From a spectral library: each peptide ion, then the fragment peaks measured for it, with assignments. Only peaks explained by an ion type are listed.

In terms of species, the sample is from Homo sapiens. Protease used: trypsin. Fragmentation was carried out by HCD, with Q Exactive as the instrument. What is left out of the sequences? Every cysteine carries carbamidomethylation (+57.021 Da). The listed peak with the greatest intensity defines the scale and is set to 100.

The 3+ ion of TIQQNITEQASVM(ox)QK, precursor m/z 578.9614
129.10 3 y1-H2O+
131.08 13 internal AS-CO
147.11 3 y1+
159.08 8 internal AS
187.14 100 a2+
203.10 8 internal TE-CO
213.09 9 internal TE-H2O
215.14 28 b2+
231.10 16 internal TE
257.12 13 internal QQ
257.16 4 y2-H2O+
258.14 11 y2-NH3+
275.17 5 y2+
276.10 3 internal M(ox)Q
343.20 5 b3+
358.21 5 y3-CH4SO+
371.17 9 internal QQN
395.20 5 y7-H2O++
405.18 4 y3-NH3+
422.21 47 y3+
471.26 4 b4+
521.28 11 y4+
544.31 14 y5-CH4SO+
567.29 5 b5-H2O+
568.27 10 b5-NH3+
585.30 21 b5+
608.31 38 y5+
615.34 13 y6-CH4SO+
679.34 28 y6+
698.38 12 b6+
790.37 14 y7-NH3+
807.40 10 y7+
Confidence: firm

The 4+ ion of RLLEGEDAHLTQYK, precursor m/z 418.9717
129.10 24 y1-H2O+
130.09 18 y1-NH3+
136.08 21 Imm-Y
147.11 20 y1+
159.08 9 internal EG-CO
169.06 5 internal EG-H2O
187.07 10 internal EG
187.14 8 internal LT-CO
209.10 6 internal AH
215.14 6 internal LT
230.11 2 internal TQ
242.20 35 a2+
251.15 5 internal HL
253.17 3 b2-NH3+
270.19 100 b2+
292.17 5 y2-H2O+
302.10 8 internal GED
310.18 20 y2+
324.13 9 internal DAH
355.28 43 a3+
383.28 72 b3+
395.22 13 y6++
421.21 3 y3-NH3+
430.73 11 y7++
484.33 3 a4+
488.25 12 y8++
512.32 10 b4+
539.28 21 y4+
543.77 9 y9-H2O++
569.34 6 b5+
572.28 5 y10-H2O++
581.28 21 y10++
636.80 12 y11-H2O++
652.37 14 y5+
789.43 9 y6+
Confidence: firm